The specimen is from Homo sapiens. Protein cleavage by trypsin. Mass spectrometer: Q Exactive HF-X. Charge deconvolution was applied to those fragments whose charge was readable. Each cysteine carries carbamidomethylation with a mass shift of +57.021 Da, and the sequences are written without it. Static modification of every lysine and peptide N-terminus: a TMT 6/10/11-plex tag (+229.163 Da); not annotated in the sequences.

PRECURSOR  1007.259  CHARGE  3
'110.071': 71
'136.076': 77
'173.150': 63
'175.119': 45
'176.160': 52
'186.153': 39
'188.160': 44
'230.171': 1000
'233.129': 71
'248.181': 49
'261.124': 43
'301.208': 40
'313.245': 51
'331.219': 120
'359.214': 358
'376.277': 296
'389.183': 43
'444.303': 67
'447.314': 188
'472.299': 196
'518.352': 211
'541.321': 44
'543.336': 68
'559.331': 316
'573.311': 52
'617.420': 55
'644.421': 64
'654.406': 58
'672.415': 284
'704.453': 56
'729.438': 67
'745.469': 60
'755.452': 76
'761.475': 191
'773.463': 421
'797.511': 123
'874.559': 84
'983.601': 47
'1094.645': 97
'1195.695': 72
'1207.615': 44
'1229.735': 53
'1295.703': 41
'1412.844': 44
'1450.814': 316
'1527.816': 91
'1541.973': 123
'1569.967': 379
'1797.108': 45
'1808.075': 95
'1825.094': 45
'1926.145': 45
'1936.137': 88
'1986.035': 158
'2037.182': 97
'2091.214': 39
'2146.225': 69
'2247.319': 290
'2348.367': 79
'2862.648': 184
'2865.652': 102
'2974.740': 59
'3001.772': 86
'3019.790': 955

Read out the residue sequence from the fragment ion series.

Neutral mass 3018.755 Da (precursor m/z 1007.259, 3+).

Starting from water plus a proton (19.018), the y series reads from the C-terminus:
y1 376.277: +357.259 = K(+229.16)
y2 447.314: +71.037 = A
y3 518.352: +71.038 = A
y4 617.420: +99.068 = V
y5 704.453: +87.033 = S
y6 761.475: +57.022 = G
y7 874.559: +113.084 = L/I
y9 1094.645: +220.086 = perhaps G + Y (order unknown)
y10 1195.695: +101.050 = T
y(n) 1450.814: +255.119 = a stretch of undetermined residues
y(n) 1808.075: +357.261 = K(+229.16)
y(n) 1936.137: +128.062 = perhaps Q, or A + G (order unknown)
y(n) 2037.182: +101.045 = T
y(n) 2247.319: +210.137 = perhaps L/I + P (order unknown)
y(n) 2348.367: +101.048 = T
Mass difference, last y ion to MH+: 671.40 = a stretch of undetermined residues

Beginning at a proton (1.007), read the b ions from the N-terminus:
b1 359.214: +358.207 = E with the terminal +229.16
b2 472.299: +113.085 = L/I
b3 559.331: +87.032 = S
b4 672.415: +113.084 = L/I
b5 773.463: +101.048 = T
b7 983.601: +210.138 = perhaps L/I + P (order unknown)
b(n) 1569.967: +586.366 = a stretch of undetermined residues
b(n) 1825.094: +255.127 = a stretch of undetermined residues
b(n) 1926.145: +101.051 = T
b(n) 2146.225: +220.080 = perhaps G + Y (order unknown)

So far the sequence reads ELSLT<210.138>T<128.062>K<255.127>T<220.080>LGSVAAK, with masses in place of the unread parts. Read L as L or I.

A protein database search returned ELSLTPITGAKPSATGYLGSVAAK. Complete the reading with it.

PI weighs 210.137, for the gap of 210.138.
GA weighs 128.059, for the gap of 128.062.
PSA weighs 255.122, for the gap of 255.127.
GY weighs 220.085, for the gap of 220.080.
The whole peptide comes to 3018.757 Da, against 3018.755 measured.

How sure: 99%
Explained peaks: y_1 (376.277), y_2 (447.314), y_3 (518.352), y_4 (617.420), y_5 (704.453), y_6 (761.475), y_7 (874.559), y_9 (1094.645), y_10 (1195.695), y_13 (1450.814), y_14 (1808.075), y_16 (1936.137), y_17 (2037.182), y_19 (2247.319), y_20 (2348.367), b_1 (359.214), b_2 (472.299), b_3 (559.331), b_4 (672.415), b_5 (773.463), b_7 (983.601), b_11 (1569.967), b_14 (1825.094), b_15 (1926.145), b_17 (2146.225), b_3-H2O (541.321), b_4-H2O (654.406), b_5-H2O (755.452), a_1 (331.219), a_2 (444.303), a_4 (644.421), a_5 (745.469), a_11 (1541.973), parent (3019.790), internal PITGAK (797.511), Y immonium (136.076), intact tag (230.171)